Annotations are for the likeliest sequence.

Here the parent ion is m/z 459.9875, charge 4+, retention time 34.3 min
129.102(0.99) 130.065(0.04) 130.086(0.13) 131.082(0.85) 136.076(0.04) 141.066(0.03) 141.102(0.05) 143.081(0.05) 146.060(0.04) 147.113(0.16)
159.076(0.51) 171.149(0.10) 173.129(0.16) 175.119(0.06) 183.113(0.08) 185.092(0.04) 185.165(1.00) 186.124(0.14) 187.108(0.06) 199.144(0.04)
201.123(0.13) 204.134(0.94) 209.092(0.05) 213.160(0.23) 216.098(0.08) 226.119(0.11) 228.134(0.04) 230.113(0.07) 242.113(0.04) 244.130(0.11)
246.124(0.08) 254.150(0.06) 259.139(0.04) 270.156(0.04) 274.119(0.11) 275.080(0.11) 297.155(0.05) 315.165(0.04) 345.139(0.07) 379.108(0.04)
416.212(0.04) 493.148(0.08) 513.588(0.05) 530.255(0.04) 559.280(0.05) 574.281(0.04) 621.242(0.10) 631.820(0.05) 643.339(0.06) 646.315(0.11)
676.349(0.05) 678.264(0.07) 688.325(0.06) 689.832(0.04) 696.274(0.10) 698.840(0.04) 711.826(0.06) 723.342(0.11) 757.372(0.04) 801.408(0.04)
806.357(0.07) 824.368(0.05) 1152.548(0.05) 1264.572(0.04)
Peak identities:
  129.102 y1-H2O+
  130.086 y1-NH3+
  147.113 y1+
  185.165 a2+
  186.124 y2-H2O+
  187.108 y2-NH3+
  204.134 y2+
  213.160 b2+
  230.113 internal-SAA
  315.165 internal-ADK
  345.139 internal-SAAD
  416.212 internal-ADKT
  493.148 internal-NC[+57.0215]W[+31.9898]
  621.242 internal-KNC[+57.0215]W[+31.9898]
  631.820 y10-H2O++
  696.274 y5+
  824.368 y6+
  1152.548 y9+
Top candidate: VLSAADKTNIKNC[+57.0215]W[+31.9898]GK (tentative)
Precursor neutral mass: 1835.921 Da

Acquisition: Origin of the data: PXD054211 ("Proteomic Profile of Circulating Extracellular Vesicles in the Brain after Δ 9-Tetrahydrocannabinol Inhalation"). Sample origin: Rattus norvegicus. The study asks whether inhaled delta-9-tetrahydrocannabinol (THC) changes the protein cargo of extracellular vesicles circulating in rat cerebrospinal fluid. Male and female rats received acute (single 1 h session) or chronic (14 days) aerosolized THC or vehicle; CSF from 3 rats of the same sex and treatment was pooled per sample and EVs were analysed by label-free proteomics. Sample details: strain: Wistar; material: cerebrospinal fluid extracellular vesicles; extract: size-exclusion EV isolation, RIPA lysis, tryptic digest. Enzymatic digestion was performed using trypsin. MS instrument: Q Exactive HF-X.